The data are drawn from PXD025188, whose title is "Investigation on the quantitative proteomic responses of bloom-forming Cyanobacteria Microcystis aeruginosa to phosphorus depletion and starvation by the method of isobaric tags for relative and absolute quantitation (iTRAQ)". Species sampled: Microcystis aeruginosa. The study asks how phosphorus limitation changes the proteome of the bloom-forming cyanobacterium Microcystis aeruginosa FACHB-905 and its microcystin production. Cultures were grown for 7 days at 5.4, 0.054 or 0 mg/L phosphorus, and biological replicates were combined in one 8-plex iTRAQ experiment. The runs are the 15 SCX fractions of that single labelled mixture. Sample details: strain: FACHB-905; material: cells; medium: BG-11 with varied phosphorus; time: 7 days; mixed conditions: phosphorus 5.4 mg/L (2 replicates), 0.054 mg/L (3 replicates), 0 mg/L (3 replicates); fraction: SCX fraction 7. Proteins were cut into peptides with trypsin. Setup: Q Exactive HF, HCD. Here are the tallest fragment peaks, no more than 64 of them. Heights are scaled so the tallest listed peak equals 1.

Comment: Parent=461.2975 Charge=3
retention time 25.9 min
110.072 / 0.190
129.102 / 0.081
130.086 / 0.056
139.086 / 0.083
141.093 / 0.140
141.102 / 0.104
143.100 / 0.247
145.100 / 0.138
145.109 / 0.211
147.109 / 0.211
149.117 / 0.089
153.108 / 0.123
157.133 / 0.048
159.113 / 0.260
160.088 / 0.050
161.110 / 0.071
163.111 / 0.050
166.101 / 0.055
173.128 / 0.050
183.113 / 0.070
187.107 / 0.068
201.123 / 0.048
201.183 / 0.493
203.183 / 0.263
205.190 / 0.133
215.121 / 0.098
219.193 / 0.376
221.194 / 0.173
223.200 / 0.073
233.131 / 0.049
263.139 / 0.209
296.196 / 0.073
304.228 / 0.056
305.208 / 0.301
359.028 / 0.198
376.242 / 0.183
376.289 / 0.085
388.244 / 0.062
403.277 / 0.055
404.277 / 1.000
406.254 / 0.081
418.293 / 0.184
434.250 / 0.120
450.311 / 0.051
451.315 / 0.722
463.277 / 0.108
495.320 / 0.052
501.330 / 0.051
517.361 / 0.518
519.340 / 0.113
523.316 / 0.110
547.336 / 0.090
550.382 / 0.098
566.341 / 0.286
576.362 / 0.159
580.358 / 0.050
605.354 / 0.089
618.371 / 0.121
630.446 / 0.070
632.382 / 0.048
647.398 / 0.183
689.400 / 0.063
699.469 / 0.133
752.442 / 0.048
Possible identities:
1. (itraq8)-VILSVDK(itraq8), probability 0.98
Theoretical neutral mass: 1380.8802 Da; Precursor error: -6.9 ppm; Share of listed intensity explained: 33%; Bond coverage: 5 of 6; Protein's organism: Microcystis aeruginosa; Measured neutral mass: 1380.871 Da
Explained peaks: y1 = 451.315 | y2 = 566.341 | y4 = 752.442 | b1 = 404.277 | b2 = 517.361 | b3 = 630.446 | y3-H2O = 647.398 | b4-H2O = 699.469 | whole tag = 305.208